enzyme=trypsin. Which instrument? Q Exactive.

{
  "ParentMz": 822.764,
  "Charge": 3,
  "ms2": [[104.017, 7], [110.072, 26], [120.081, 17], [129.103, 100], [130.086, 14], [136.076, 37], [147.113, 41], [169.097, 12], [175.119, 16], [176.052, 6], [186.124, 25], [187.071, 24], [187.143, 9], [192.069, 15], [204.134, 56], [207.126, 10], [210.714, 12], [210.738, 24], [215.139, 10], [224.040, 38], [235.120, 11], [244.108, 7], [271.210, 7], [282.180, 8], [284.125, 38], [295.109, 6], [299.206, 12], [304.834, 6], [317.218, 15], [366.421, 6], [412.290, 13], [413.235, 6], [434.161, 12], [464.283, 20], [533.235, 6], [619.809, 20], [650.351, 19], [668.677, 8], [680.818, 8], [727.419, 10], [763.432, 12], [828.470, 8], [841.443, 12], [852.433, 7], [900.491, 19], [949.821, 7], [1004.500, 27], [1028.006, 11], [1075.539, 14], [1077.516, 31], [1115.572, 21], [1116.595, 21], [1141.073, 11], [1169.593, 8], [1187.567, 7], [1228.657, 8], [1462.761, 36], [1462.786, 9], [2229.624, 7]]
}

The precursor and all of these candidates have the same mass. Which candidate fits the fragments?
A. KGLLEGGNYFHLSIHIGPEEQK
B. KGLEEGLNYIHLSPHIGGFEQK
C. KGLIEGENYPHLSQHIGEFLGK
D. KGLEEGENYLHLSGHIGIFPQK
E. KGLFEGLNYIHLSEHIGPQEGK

Choice C, KGLIEGENYPHLSQHIGEFLGK.

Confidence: 0.99
Assignments: y1-H2O+ 129.103 | y2+ 204.134 | y1+ 147.113 | imm. Y 136.076 | b9+ 1004.500 | imm. H 110.072 | b2+ 186.124 | internal-EG 187.071 | y10+ 1115.572 | y4+ 464.283 | b11++ 619.809 | y6+ 650.351 | y8+ 900.491 | imm. F 120.081 | y3+ 317.218 | y1-NH3+ 130.086 | b19++ 1075.539 | b4+ 412.290 | b8+ 841.443 | y7+ 763.432 | b2-NH3+ 169.097 | b3+ 299.206 | y20++ 1141.073 | y18++ 1028.006 | internal-PH 235.120 | internal-PH-CO 207.126 | y13+ 1462.786 | b3-NH3+ 282.180 | y21++ 1169.593 | y11+ 1228.657 | a3+ 271.210 | b15++ 852.433 | internal-GLIE 413.235